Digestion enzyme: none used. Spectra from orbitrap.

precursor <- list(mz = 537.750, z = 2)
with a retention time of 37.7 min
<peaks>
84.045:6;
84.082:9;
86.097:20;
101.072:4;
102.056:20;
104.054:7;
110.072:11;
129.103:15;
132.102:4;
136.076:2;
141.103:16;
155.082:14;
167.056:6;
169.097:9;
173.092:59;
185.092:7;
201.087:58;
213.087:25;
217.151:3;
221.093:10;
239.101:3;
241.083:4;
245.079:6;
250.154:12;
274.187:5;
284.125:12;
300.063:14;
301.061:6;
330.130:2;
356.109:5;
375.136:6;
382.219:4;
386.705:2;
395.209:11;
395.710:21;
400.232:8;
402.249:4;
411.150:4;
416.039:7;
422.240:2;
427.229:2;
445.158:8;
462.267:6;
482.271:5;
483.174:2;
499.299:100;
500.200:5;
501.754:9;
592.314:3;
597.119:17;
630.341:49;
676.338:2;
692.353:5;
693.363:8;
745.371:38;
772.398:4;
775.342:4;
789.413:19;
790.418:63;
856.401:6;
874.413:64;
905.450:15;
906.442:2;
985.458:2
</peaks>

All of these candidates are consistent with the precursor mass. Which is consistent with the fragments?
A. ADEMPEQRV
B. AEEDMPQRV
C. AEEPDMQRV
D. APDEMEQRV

Selected: B, AEEDMPQRV. Count the b and y ions that match: 2 for A, 10 for B, 6 for C and 4 for D.

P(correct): 0.99
Peaks accounted for:
84.045	imm(E-H2O)
101.072	imm(Q)
102.056	imm(E)
104.054	imm(M)
173.092	a(2)
201.087	b(2)
245.079	internal ED
250.154	y(4) 2+
274.187	y(2)
330.130	b(3)
382.219	internal PQR
402.249	y(3)
445.158	b(4)
482.271	y(4)-NH3
499.299	y(4)
630.341	y(5)
745.371	y(6)
856.401	y(7)-H2O
874.413	y(7)